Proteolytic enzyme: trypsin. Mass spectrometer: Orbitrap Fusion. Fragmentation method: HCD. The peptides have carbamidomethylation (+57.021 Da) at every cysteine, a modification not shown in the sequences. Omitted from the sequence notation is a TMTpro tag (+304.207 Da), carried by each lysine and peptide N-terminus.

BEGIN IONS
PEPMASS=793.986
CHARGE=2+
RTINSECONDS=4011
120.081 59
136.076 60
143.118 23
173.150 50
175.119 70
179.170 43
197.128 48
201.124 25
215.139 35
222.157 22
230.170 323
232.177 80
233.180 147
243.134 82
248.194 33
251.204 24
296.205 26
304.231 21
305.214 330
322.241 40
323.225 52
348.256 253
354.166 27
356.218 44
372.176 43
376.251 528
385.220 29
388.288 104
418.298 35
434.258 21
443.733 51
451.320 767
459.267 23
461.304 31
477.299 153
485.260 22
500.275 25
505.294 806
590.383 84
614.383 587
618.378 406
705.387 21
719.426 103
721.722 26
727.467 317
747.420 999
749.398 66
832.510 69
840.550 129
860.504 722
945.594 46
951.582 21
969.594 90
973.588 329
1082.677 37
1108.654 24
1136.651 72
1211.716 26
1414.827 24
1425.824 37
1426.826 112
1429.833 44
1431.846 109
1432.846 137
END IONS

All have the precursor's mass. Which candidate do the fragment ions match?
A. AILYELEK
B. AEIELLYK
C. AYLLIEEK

Chosen: B (AEIELLYK). Matches among the b and y ions: 4 for A, 14 for B and 4 for C.

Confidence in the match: 99%
Peak identities: 747.420 (b4); 505.294 (b2); 451.320 (y1); 860.504 (b5); 614.383 (y2); 376.251 (b1); 618.378 (b3); 305.214 (whole tag); 973.588 (b6); 727.467 (y3); 348.256 (a1); 477.299 (a2); 840.550 (y4); 719.426 (a4); 969.594 (y5); 590.383 (a3); 243.134 (internal EI); 1136.651 (b7); 832.510 (a5); 136.076 (imm. Y); 945.594 (a6); 356.218 (internal IEL); 372.176 (internal EIE); 1082.677 (y6); 215.139 (internal EI-CO); 354.166 (internal EIE-H2O); 1211.716 (y7); 1108.654 (a7); 485.260 (internal EIEL); 951.582 (y5-H2O)